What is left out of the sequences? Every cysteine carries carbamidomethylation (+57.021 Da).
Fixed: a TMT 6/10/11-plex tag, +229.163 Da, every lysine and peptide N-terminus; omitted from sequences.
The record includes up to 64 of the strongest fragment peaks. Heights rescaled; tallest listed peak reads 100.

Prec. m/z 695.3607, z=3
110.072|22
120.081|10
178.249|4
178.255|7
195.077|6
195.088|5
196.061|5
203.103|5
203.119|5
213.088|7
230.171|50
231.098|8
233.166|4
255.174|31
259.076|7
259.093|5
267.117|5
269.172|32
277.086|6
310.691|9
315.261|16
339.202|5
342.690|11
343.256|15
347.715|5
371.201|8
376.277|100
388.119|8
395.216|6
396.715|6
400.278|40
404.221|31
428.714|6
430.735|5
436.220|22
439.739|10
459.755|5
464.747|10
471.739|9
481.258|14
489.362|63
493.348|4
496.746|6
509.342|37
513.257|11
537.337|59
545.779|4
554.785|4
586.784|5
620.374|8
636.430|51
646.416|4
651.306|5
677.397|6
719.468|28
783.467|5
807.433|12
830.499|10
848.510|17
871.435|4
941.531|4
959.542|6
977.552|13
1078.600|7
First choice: IGHM(+31.99)GNATEEM(+15.99)FIK, 0.85
Modifications: dioxidation on M4 and oxidation on M11
Calculated monoisotopic mass: 2083.0484 Da
Bond coverage: 10 of 13
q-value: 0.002
Taxon: Desulfitobacterium hafniense
Observed mass: 2083.060 Da
Annotation:
110.072|22 <Imm-H>
120.081|10 <Imm-F>
178.249|4 <unassigned>
178.255|7 <unassigned>
195.077|6 <unassigned>
195.088|5 <int(GH)>
196.061|5 <unassigned>
203.103|5 <int(TE-CO)>
203.119|5 <unassigned>
213.088|7 <int(TE-H2O)>
230.171|50 <cleaved tag>
231.098|8 <int(TE)>
233.166|4 <unassigned>
255.174|31 <unassigned>
259.076|7 <int(EM(+15.99)-H2O)>
259.093|5 <int(EE)>
267.117|5 <unassigned>
269.172|32 <b3²⁺>
277.086|6 <int(EM(+15.99))>
310.691|9 <unassigned>
315.261|16 <a1>
339.202|5 <unassigned>
342.690|11 <unassigned>
343.256|15 <b1>
347.715|5 <unassigned>
371.201|8 <unassigned>
376.277|100 <y1>
388.119|8 <unassigned>
395.216|6 <unassigned>
396.715|6 <unassigned>
400.278|40 <b2>
404.221|31 <unassigned>
428.714|6 <unassigned>
430.735|5 <unassigned>
436.220|22 <b6²⁺>
439.739|10 <unassigned>
459.755|5 <unassigned>
464.747|10 <unassigned>
471.739|9 <b7²⁺>
481.258|14 <unassigned>
489.362|63 <y2>
493.348|4 <unassigned>
496.746|6 <unassigned>
509.342|37 <a3>
513.257|11 <b8-H2O²⁺>
537.337|59 <b3>
545.779|4 <unassigned>
554.785|4 <unassigned>
586.784|5 <b9²⁺>
620.374|8 <unassigned>
636.430|51 <y3>
646.416|4 <unassigned>
651.306|5 <b10²⁺>
677.397|6 <unassigned>
719.468|28 <y4-CH4SO>
783.467|5 <y4>
807.433|12 <unassigned>
830.499|10 <unassigned>
848.510|17 <y5-CH4SO>
871.435|4 <b6>
941.531|4 <unassigned>
959.542|6 <unassigned>
977.552|13 <y6-CH4SO>
1078.600|7 <y7-CH4SO>

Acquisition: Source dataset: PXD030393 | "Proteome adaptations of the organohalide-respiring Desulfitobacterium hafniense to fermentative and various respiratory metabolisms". The sample was sourced from Desulfitobacterium hafniense DCB-2. Conditions of this sample: strain: DCB-2; material: cells; extract: OFF-Gel peptide fraction; fraction: 05. The proteins were cleaved with trypsin. The fragmentation method was HCD, and the measurements were made on Orbitrap Fusion Lumos.